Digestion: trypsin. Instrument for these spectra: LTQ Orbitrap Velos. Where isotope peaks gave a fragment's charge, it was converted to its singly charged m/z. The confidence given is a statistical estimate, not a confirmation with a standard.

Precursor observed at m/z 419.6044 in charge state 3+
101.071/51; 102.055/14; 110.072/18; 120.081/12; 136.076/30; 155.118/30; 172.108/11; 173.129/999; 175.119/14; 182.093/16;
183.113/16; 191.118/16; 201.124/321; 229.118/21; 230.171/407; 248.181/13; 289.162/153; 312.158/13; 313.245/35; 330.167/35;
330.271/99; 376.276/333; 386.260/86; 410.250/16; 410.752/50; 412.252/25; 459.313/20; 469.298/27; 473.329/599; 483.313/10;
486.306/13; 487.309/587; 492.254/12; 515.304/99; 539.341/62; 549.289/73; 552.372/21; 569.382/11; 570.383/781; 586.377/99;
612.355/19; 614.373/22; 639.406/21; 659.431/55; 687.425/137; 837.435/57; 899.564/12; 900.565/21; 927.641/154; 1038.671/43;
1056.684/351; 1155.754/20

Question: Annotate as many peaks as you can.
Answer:
376.276  y1
473.329  y2
570.383  y3
927.641  y4
1056.684  y5
1155.754  y6
201.124  b2
330.167  b3
687.425  b4
552.372  y3-H2O
1038.671  y5-H2O
183.113  b2-H2O
312.158  b3-H2O
173.129  a2
659.431  a4
229.118  int. VE
459.313  int. EK[TMT6plex]-CO
469.298  int. EK[TMT6plex]-H2O
487.309  int. EK[TMT6plex]
586.377  int. VEK[TMT6plex]
102.055  Imm-E
230.171  intact tag

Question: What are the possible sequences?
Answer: TVEK[TMT6plex]PPK[TMT6plex] 0.99

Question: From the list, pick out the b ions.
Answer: b2, b3 and b4.